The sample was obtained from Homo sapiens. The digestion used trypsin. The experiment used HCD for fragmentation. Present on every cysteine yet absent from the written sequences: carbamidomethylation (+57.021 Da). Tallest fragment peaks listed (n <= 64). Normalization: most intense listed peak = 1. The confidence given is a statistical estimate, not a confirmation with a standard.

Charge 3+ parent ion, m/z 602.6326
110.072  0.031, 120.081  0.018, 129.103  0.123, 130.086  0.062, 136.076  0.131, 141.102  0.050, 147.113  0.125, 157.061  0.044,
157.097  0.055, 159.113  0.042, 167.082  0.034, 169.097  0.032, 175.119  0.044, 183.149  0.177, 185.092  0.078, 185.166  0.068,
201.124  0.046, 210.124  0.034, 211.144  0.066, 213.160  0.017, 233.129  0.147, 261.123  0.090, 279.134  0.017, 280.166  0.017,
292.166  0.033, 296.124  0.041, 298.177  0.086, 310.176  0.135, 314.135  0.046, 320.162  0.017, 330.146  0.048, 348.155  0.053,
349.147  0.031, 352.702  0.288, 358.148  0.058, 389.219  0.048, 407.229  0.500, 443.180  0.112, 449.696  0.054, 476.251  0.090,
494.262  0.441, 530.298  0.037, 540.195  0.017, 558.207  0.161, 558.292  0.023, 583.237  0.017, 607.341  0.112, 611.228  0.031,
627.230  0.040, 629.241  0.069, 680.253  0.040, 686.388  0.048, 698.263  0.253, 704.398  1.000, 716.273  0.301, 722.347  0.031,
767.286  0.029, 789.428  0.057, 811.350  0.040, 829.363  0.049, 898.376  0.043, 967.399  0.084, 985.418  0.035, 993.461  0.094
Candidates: {"APSEEDSLSSVPISPYK": "99%"}
Modifications: none; Formula: C79H124N18O30; Theoretical neutral mass: 1804.8731 Da; Mass error: +1.6 ppm; Intensity explained: 85%; Bond coverage: 10 of 16; Protein: Small ribosomal subunit protein mS40 (MRPS18B, Q9Y676); Position in protein: 36-52; Order not shown by the fragments: A1-P2, S3-D6, S9-V11
Fragment matches:
mz,ion
147.113,y1
310.176,y2
407.229,y3
494.262,y4
607.341,y5
704.398,y6
352.702,y6^2
169.097,b2
629.241,b6
716.273,b7
829.363,b8
129.103,y1-18
130.086,y1-17
292.166,y2-18
389.219,y3-18
476.251,y4-18
686.388,y6-18
611.228,b6-18
698.263,b7-18
811.350,b8-18
898.376,b9-18
985.418,b10-18
141.102,a2
157.097,internal PS-28
167.082,internal PS-18
183.149,internal PI-28
185.092,internal PS
201.124,internal SL
211.144,internal PI
233.129,internal PY-28
261.123,internal PY
280.166,internal PIS-18
296.124,internal PSE-18
298.177,internal PIS
314.135,internal PSE
330.146,internal SPY-18
348.155,internal SPY
443.180,internal PSEE
558.207,internal PSEED
558.292,internal PISPY
136.076,imm Y